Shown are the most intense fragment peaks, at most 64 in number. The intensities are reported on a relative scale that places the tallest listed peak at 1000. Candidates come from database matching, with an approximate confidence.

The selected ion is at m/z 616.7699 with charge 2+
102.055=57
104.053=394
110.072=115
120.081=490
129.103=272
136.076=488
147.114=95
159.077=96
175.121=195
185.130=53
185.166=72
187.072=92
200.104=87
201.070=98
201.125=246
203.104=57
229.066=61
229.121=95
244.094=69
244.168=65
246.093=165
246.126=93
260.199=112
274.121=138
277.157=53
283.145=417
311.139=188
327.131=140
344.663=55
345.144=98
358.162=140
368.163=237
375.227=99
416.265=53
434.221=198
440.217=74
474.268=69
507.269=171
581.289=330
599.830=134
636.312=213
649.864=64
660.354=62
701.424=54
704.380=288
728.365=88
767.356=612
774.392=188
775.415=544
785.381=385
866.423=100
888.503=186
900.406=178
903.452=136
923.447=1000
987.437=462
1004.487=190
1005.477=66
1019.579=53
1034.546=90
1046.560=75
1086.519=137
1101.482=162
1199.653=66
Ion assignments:
mz,ion
104.053,Imm-M
120.081,Imm-F
175.121,y1
229.066,b2-NH3
246.093,b2
434.221,y4
581.289,y5
728.365,y6
785.381,y7
900.406,y8
987.437,y9
1101.482,y10
Suggested sequence: MNSDGFFGAMR, firm, 99%
PTMs: none; Precursor mass error: +11.2 ppm; Intensity explained: 27%; Cleavages seen: 8 of 10; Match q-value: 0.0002; From protein: RNA polymerase sigma factor (DEACI_0181, A0A8S0X6Y0); Location: 1-11; Order not fixed by the main ion series: G8-M10
Probable co-eluting peptide: FYGVMEGQFR (2+), giving b2 311.139, b3 368.163, y4 507.269, y5 636.312, y6 767.356, y7 866.423, y8 923.447

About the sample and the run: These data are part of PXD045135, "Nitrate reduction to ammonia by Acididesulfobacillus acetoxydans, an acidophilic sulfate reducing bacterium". The sample was obtained from Acididesulfobacillus acetoxydans. The sample: strain: DSM 29876; material: cells; medium: anoxic basal medium with glycerol and yeast extract; time: mid-exponential phase; treatment: nitrate as electron acceptor (20 mM nitrate). Proteolysis: trypsin. Spectra were recorded on Orbitrap Exploris 480 using HCD fragmentation.